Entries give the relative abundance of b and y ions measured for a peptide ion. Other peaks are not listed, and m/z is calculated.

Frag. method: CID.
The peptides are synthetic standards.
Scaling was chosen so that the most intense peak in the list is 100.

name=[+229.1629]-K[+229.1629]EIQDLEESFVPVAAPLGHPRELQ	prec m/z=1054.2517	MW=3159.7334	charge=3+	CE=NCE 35
m/z (Th)|abundance|Ion
415.281|1|b(3)++
479.310|2|b(4)++
523.791|3|y(9)++
536.824|16|b(5)++
559.309|2|y(10)++
587.428|2|b(1)
593.366|5|b(6)++
594.828|2|y(11)++
642.357|16|y(5)
644.362|1|y(12)++
657.887|9|b(7)++
692.888|14|y(13)++
716.471|3|b(2)
722.408|29|b(8)++
742.423|5|y(14)++
765.924|33|b(9)++
779.416|5|y(6)
815.957|2|y(15)++
836.437|7|y(7)
839.459|46|b(10)++
859.473|2|y(16)++
888.993|92|b(11)++
923.994|7|y(17)++
937.519|6|b(12)++
949.521|3|y(8)
957.613|4|b(4)
987.053|12|b(13)++
988.515|3|y(18)++
1022.572|9|b(14)++
1046.574|5|y(9)
1058.091|3|b(15)++
1072.640|7|b(5)
1102.571|7|y(20)++
1117.611|21|y(10)
1163.159|2|b(17)++
1166.600|1|y(21)++
1185.724|2|b(6)
1188.648|13|y(11)
1191.670|1|b(18)++
1260.199|14|b(19)++
1287.717|5|y(12)
1314.767|3|b(7)
1384.770|100|y(13)
1386.776|14|b(21)++
1443.810|4|b(8)
1451.297|2|b(22)++
1483.838|6|y(14)
1507.839|3|b(23)++
1530.842|2|b(9)
1630.906|2|y(15)
1677.910|4|b(10)
1717.938|1|y(16)
1776.978|17|b(11)
END

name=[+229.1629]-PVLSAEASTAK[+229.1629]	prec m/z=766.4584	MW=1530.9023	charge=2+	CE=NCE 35
m/z (Th)|abundance|Ion
327.223|2|b(1)
376.276|67|y(1)
426.291|47|b(2)
447.313|18|y(2)
497.274|4|y(8)++
539.375|53|b(3)
548.361|20|y(3)
553.816|4|y(9)++
603.351|6|y(10)++
626.407|41|b(4)
635.393|37|y(4)
697.445|29|b(5)
706.430|61|y(5)
826.487|61|b(6)
835.472|41|y(6)
897.524|31|b(7)
906.509|41|y(7)
984.556|31|b(8)
993.541|100|y(8)
1085.604|10|b(9)
1106.625|51|y(9)
1156.641|14|b(10)
1205.694|14|y(10)
END

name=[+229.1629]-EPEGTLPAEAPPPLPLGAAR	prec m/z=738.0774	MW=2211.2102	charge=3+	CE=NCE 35
m/z (Th)|abundance|Ion
359.213|2|b(1)
374.215|1|y(4)
397.748|2|y(8)++
446.274|20|y(9)++
487.299|1|y(5)
494.801|100|y(10)++
530.319|8|y(11)++
584.352|12|y(6)
585.308|4|b(3)
630.359|1|y(13)++
678.885|16|y(14)++
697.436|3|y(7)
743.377|4|b(5)
794.488|13|y(8)
856.461|75|b(6)
891.541|15|y(9)
988.594|89|y(10)
1024.551|2|b(8)
1059.631|5|y(11)
1153.594|5|b(9)
1224.631|44|b(10)
END

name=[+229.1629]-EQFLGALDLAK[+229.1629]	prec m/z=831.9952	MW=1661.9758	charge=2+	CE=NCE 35
m/z (Th)|abundance|Ion
359.213|17|b(1)
376.276|30|y(1)
447.313|17|y(2)
487.271|24|b(2)
560.397|100|y(3)
588.863|1|y(9)++
634.340|35|b(3)
675.424|27|y(4)
747.424|48|b(4)
788.508|22|y(5)
804.445|21|b(5)
859.545|13|y(6)
875.482|27|b(6)
916.567|55|y(7)
988.567|20|b(7)
1029.651|26|y(8)
1103.593|94|b(8)
1176.719|19|y(9)
1216.677|16|b(9)
1287.715|26|b(10)
1304.778|13|y(10)
END

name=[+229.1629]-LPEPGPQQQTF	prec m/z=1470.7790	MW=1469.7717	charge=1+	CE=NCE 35
m/z (Th)|abundance|Ion
569.350|8|b(3)
723.424|4|b(5)
748.362|5|y(6)
805.384|1|y(7)
902.437|100|y(8)
948.535|5|b(7)
1076.594|8|b(8)
1128.532|75|y(10)
1204.652|14|b(9)
1305.700|13|b(10)
END

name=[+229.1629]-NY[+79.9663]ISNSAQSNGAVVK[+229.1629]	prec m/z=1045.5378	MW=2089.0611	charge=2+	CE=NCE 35
m/z (Th)|abundance|Ion
344.213|12|b(1)
376.276|100|y(1)
452.277|1|y(7)++
475.344|80|y(2)
551.825|1|y(9)++
574.413|42|y(3)
587.243|37|b(2)
645.450|19|y(4)
700.327|58|b(3)
702.471|59|y(5)
752.420|1|y(13)++
787.359|12|b(4)
816.514|48|y(6)
873.935|11|y(14)++
901.402|55|b(5)
903.546|86|y(7)
988.434|70|b(6)
1031.605|27|y(8)
1059.471|6|b(7)
1102.642|39|y(9)
1187.530|71|b(8)
1189.674|47|y(10)
1274.562|7|b(9)
1303.717|28|y(11)
1388.604|29|b(10)
1390.749|64|y(12)
1445.626|14|b(11)
1503.833|17|y(13)
1516.663|31|b(12)
1615.731|48|b(13)
1714.800|75|b(14)
1746.863|6|y(14)
END

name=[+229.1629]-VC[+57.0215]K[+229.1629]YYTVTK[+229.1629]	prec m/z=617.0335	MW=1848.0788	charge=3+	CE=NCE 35
m/z (Th)|abundance|Ion
188.642|1|y(1)++
329.239|8|b(1)
376.276|15|y(1)
423.767|9|b(3)++
477.323|25|y(2)
489.269|3|b(2)
502.287|1|y(6)++
505.299|17|b(4)++
576.392|16|y(3)
586.831|33|b(5)++
637.354|29|b(6)++
677.440|30|y(4)
680.916|8|y(7)++
686.889|20|b(7)++
737.412|12|b(8)++
760.931|45|y(8)++
840.503|15|y(5)
846.527|100|b(3)
1003.566|7|y(6)
1172.654|1|b(5)
1372.770|1|b(7)
END